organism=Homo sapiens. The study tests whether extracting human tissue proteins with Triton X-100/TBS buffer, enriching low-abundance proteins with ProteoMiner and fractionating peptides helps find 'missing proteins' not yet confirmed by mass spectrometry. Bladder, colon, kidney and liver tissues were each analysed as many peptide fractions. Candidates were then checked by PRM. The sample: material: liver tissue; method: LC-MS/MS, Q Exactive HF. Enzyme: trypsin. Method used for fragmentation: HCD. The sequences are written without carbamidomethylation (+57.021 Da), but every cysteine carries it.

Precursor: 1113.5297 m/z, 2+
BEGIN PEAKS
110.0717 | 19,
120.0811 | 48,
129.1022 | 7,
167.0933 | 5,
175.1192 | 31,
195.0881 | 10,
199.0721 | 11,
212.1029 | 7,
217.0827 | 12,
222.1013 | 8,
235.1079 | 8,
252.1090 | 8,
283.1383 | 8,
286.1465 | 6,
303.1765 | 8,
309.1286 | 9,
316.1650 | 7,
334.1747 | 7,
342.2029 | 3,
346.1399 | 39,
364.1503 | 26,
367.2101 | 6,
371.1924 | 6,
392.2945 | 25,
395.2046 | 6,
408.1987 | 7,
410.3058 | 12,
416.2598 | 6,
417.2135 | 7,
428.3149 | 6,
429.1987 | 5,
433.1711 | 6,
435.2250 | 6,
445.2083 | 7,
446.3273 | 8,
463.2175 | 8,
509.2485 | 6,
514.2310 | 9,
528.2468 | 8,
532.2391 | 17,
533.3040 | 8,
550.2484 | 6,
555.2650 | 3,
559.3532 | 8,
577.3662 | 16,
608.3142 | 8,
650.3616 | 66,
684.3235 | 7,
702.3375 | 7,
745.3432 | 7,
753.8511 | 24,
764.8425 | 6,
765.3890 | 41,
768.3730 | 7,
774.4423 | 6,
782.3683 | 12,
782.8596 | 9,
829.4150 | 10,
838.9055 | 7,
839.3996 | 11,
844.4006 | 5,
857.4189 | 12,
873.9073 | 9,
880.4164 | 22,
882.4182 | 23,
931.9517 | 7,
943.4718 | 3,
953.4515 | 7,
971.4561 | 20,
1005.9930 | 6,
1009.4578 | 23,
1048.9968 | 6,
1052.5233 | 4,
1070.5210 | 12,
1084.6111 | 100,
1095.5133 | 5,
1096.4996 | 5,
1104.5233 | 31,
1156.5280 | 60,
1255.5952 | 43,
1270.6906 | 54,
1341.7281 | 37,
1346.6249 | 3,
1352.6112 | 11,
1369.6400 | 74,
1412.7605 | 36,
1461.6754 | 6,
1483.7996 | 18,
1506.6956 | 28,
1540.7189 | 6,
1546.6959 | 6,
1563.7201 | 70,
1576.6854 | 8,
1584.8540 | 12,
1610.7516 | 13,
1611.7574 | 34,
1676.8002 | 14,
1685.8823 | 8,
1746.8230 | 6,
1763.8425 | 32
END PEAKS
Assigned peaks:
y1+: 175.1192
y2+: 303.1765
y3+: 416.2598
y5+: 650.3616
y6+: 765.3890
y7+: 880.4164
y8+: 1009.4578
y9+: 1156.5280
y10+: 1255.5952
y11+: 1369.6400
y12+: 1506.6956
y12++: 753.8511
y13+: 1563.7201
y13++: 782.3683
y14+: 1676.8002
y14++: 838.9055
y15+: 1763.8425
y15++: 882.4182
y16++: 931.9517
y18++: 1048.9968
b2+: 217.0827
b3+: 364.1503
b4+: 463.2175
b5+: 550.2484
b8+: 857.4189
b9+: 971.4561
b10+: 1070.5210
b12+: 1346.6249
b13+: 1461.6754
b14+: 1576.6854
y2-NH3+: 286.1465
y11-NH3+: 1352.6112
y12-NH3++: 745.3432
y13-NH3+: 1546.6959
y15-NH3+: 1746.8230
y15-NH3++: 873.9073
b2-H2O+: 199.0721
b3-H2O+: 346.1399
b4-H2O+: 445.2083
b5-H2O+: 532.2391
b7-H2O+: 702.3375
b8-H2O+: 839.3996
b9-H2O+: 953.4515
b10-H2O+: 1052.5233
a4+: 435.2250
a8+: 829.4150
p-H2O++: 1104.5233
GH-CO internal: 167.0933
GH internal: 195.0881
SF internal: 235.1079
HN internal: 252.1090
GHN internal: 309.1286
SFV-H2O internal: 316.1650
SFV internal: 334.1747
SLGH internal: 395.2046
GHNV internal: 408.1987
imm H: 110.0717
imm F: 120.0811
Proposed peptide: ESFVSLGHNVFEN(+0.98)DSFLQR
Confidence: 99%
Matched intensity: 65%
Bonds covered: 17 of 18
Protein match: UDP-glucuronosyltransferase 1A1 (UGT1A1, P22309)
Species: Homo sapiens